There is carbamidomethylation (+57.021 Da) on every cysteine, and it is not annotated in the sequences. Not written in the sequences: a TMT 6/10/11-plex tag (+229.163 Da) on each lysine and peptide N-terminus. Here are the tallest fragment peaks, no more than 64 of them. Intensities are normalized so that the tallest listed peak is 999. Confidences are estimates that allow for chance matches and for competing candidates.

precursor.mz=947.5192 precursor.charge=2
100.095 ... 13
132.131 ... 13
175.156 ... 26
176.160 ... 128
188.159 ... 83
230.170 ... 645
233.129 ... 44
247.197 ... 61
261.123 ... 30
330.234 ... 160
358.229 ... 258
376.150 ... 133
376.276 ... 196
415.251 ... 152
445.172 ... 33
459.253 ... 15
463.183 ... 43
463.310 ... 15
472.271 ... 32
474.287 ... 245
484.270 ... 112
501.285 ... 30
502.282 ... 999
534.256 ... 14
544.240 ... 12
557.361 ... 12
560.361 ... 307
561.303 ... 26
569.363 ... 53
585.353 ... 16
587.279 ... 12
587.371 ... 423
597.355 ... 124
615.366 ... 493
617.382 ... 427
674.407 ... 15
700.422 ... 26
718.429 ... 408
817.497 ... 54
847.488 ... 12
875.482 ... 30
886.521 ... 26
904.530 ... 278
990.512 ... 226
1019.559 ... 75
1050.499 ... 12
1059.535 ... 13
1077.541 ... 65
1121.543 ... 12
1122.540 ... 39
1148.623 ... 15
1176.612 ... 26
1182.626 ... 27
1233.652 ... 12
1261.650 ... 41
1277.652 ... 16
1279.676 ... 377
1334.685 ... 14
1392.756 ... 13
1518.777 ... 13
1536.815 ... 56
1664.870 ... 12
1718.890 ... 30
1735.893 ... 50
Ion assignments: cleaved tag (230.17), internal PY-CO (233.13), internal PY (261.12), a1 (330.23), b1 (358.23), internal PYD (376.15), y1 (376.28), b2 (415.25), internal PYDS (463.18), y2 (463.31), a3 (474.29), b3-H2O (484.27), b3 (502.28), y3 (560.36), a4 (587.37), b4-H2O (597.36), b4 (615.37), y4 (617.38), y5-H2O (700.42), y5 (718.43), y6 (817.50), a6 (847.49), b6 (875.48), y7-H2O (886.52), y7 (904.53), b7 (990.51), y8 (1019.56), b8-H2O (1059.54), b8 (1077.54), a9 (1148.62), b9 (1176.61), y9 (1182.63), b10 (1277.65), y10 (1279.68), b11 (1334.69), y11 (1392.76), b13 (1518.78), y13 (1536.82)
Likeliest peptide: QGSIPYDSVTGPSK (confidence 99%)
Molecular formula: C78[13C]8H138N18[15N]2O27
Monoisotopic mass: 1893.0249 Da
Mass error: -0.6 ppm
Protein: Sialate O-acetylesterase (SIAE, Q9HAT2)
Observed mass: 1893.024 Da
Residues the ladder does not order: none

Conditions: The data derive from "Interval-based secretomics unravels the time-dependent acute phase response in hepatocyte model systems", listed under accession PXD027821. Origin (species): Homo sapiens. The digestion used trypsin. Source instrument: Q Exactive.